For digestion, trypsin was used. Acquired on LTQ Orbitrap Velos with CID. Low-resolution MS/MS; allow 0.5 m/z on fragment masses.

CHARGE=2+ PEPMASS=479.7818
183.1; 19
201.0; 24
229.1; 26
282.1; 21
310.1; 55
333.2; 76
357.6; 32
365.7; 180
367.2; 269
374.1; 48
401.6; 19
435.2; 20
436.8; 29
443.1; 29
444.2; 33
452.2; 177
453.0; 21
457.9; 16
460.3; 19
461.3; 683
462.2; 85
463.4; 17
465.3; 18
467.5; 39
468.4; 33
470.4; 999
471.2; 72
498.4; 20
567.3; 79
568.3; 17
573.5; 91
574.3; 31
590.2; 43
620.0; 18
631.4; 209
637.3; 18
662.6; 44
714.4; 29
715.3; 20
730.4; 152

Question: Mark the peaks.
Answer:
470.4 → precursor-H2O++
461.3 → y4
367.2 → b4-H2O
631.4 → y6
365.7 → y7++
730.4 → y7
462.2 → y4 iso1
567.3 → b6-H2O
310.1 → b3-H2O
374.1 → y3
444.2 → y4-NH3
229.1 → b2
498.4 → b5
568.3 → b6-H2O iso1

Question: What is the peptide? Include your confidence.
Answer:
#1 EVVGLSINK (99%)

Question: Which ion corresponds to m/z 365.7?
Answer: m/z 365.7 is due to y7++, that is, the last 7 residues (VGLSINK), charge 2+.

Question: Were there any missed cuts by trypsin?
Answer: None.